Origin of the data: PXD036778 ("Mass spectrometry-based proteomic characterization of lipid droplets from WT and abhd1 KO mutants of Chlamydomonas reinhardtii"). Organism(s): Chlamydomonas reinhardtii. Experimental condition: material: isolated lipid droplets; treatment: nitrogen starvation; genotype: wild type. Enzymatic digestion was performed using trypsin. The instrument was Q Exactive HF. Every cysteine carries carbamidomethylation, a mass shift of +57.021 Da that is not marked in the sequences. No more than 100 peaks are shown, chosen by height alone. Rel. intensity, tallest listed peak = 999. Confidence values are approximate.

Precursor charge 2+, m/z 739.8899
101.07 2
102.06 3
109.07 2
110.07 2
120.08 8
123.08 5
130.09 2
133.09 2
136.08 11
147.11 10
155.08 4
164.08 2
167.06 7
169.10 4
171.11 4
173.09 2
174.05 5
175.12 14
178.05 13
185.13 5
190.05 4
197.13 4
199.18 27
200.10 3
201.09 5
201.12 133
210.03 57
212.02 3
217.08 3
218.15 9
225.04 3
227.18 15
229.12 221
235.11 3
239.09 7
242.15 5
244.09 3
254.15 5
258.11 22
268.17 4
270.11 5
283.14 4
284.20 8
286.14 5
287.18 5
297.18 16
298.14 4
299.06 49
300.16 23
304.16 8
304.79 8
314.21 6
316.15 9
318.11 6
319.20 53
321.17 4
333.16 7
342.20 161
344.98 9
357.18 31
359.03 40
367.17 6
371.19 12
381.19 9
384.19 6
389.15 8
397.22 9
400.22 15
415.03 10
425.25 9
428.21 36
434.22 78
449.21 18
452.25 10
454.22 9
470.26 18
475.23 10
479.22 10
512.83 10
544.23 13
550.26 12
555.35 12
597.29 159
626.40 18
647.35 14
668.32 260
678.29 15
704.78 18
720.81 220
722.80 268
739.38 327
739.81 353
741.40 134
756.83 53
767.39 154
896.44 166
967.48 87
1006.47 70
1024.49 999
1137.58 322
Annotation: 102.06 [imm E], 130.09 [y1-NH3], 136.08 [imm Y], 147.11 [y1], 155.08 [internal TA-H2O], 171.11 [internal LG], 173.09 [internal TA], 199.18 [internal IL-CO], 201.09 [internal AE], 201.12 [a2], 217.08 [internal DT], 218.15 [y2], 227.18 [internal IL], 229.12 [b2], 235.11 [internal AY], 242.15 [internal LGA], 258.11 [internal GAE], 284.20 [internal LLG], 300.16 [internal AEV], 319.20 [y3], 342.20 [b3], 357.18 [internal GAEV], 371.19 [internal LGAE], 434.22 [y4], 597.29 [y5], 668.32 [y6], 767.39 [y7], 896.44 [y8], 967.48 [y9], 1024.49 [y10], 1137.58 [y11]
Leading candidate: DILLGAEVAYDTAK - 0.99
Modified residues: none; Chemical formula: C66H107N15O23; Error: -0.8 ppm; Cleavages seen: 12 of 13; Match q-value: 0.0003; Precursor neutral mass: 1477.765 Da; Order not shown by the fragments: D1-I2